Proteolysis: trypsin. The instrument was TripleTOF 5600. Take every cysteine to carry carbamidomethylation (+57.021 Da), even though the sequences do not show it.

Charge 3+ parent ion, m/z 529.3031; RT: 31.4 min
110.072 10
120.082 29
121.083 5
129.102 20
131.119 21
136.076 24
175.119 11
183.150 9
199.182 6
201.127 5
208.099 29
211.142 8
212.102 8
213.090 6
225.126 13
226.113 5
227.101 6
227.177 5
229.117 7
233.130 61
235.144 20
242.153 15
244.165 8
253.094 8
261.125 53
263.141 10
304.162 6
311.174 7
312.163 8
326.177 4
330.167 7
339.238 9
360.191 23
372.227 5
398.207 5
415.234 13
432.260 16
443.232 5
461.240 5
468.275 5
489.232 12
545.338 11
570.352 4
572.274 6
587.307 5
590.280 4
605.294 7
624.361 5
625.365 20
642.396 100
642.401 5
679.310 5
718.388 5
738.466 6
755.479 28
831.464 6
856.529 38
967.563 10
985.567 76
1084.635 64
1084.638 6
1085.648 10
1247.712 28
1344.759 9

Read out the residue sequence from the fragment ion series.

From precursor m/z 529.3031 and charge 3+, the neutral mass comes to 1584.887 Da.

Starting from water plus a proton (19.018), the y series reads from the C-terminus:
y1 175.119: +156.101 = R
y2 304.162: +129.043 = E
y3 432.260: +128.098 = K
y4 545.338: +113.078 = L/I
y5 642.396: +97.058 = P
y6 755.479: +113.083 = L/I
y7 856.529: +101.050 = T
y8 985.567: +129.038 = E
y9 1084.635: +99.068 = V
y10 1247.712: +163.077 = Y
y11 1344.759: +97.047 = P
From the final y ion to the full peptide (MH+): 241.14 = possibly L/I + Q

These steps get as far as {241.14}PYVETLPLKER, leaving the gaps open. L = Leu or Ile.

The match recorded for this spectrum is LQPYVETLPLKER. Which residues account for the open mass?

Gap 241.14 -> LQ (241.143)
Total: 1584.888 Da calculated, 1584.887 Da from the precursor.

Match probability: 99%
Fragment matches:
- immonium Y, 136.08
- y1, 175.12
- b2-NH3, 225.13
- internal VE, 229.12
- internal PY-CO, 233.13
- internal YV-CO, 235.14
- b2, 242.15
- internal PY, 261.13
- internal YV, 263.14
- y2, 304.16
- internal VET, 330.17
- internal PLK, 339.24
- internal PYV, 360.19
- y3-NH3, 415.23
- y3, 432.26
- internal PYVE, 489.23
- y4, 545.34
- internal PYVET, 590.28
- y10(2+), 624.36
- y5-NH3, 625.37
- y5, 642.40
- y6, 755.48
- y7, 856.53
- y8-H2O, 967.56
- y8, 985.57
- y9, 1084.64
- y10, 1247.71
- y11, 1344.76